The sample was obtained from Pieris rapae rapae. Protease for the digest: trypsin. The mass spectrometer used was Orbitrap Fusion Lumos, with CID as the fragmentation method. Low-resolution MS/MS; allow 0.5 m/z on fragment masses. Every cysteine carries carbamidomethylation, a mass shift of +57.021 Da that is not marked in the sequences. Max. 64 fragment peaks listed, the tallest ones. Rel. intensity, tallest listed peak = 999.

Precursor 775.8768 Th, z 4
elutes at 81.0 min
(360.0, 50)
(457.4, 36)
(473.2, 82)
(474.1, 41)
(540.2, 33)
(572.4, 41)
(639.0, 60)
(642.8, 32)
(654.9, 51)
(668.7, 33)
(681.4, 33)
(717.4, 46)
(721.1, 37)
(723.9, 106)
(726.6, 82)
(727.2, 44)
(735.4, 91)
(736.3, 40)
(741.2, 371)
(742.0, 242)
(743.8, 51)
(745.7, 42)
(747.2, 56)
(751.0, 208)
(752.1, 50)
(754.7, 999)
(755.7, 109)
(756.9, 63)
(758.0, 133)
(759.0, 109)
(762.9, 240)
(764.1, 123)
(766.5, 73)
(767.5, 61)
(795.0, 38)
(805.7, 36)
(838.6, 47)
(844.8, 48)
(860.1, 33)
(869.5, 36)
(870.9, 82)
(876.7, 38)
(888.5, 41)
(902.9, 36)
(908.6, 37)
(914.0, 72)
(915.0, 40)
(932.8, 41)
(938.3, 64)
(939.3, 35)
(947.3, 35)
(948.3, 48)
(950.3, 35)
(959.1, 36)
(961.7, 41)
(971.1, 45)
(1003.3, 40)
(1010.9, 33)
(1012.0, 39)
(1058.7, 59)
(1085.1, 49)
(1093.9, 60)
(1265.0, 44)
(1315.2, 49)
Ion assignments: 473.2 y4, 572.4 y5 +V, 681.4 b6
Rank 1: EGHFPLVIWQTGSGTQSNMNTNEVIANR
How sure: 0.90
Mods: none | Elemental formula: C133H206N40O44S | Mass error: -1.7 ppm | Cleavages seen: 3 of 27 | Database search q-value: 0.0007 | Observed mass: 3099.478 Da